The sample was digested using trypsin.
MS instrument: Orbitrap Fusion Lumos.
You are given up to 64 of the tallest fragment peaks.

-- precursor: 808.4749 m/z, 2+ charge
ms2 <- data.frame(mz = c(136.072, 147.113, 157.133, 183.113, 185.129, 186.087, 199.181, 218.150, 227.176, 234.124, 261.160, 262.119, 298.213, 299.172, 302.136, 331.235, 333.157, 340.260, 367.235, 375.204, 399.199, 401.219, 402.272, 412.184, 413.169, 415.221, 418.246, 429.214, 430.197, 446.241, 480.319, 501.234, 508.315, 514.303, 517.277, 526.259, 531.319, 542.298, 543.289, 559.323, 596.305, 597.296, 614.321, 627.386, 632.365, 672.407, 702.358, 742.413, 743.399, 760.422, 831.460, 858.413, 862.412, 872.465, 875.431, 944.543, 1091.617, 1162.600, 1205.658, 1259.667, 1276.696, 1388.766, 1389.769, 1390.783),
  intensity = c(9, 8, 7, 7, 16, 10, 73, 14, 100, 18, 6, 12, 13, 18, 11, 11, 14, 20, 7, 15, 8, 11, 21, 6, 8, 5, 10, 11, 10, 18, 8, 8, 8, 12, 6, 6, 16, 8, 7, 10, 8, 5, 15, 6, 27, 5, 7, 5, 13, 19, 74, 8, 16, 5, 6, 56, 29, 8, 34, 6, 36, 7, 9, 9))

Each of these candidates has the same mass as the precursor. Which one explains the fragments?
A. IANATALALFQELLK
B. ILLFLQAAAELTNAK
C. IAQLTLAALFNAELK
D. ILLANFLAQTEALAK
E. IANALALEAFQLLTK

Answer: D
Matched b and y ions by option: 4 for A, 6 for B, 2 for C, 16 for D and 3 for E.

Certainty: 99%
Fragment annotation: 227.176 (b2), 831.460 (y8), 199.181 (a2), 944.543 (y9), 1276.696 (y12), 1205.658 (y11), 1091.617 (y10), 632.365 (y6), 402.272 (y4), 340.260 (b3), 760.422 (y7), 299.172 (LAN internal), 234.124 (NF-CO internal), 446.241 (LANF internal), 185.129 (LA internal), 531.319 (y5), 375.204 (NFL internal), 333.157 (ANF internal), 218.150 (y2), 743.399 (y7-NH3), 298.213 (LLA internal), 262.119 (NF internal), 302.136 (TEA internal), 331.235 (y3), 186.087 (AN internal), 430.197 (AQTE internal), 1390.783 (y13 M+1), 1389.769 (y13), 508.315 (b5-NH3), 147.113 (y1), 157.133 (LA-CO internal), 1259.667 (y12-NH3), 261.160 (FL internal), 742.413 (y7-H2O), 672.407 (b6), 415.221 (TEAL internal)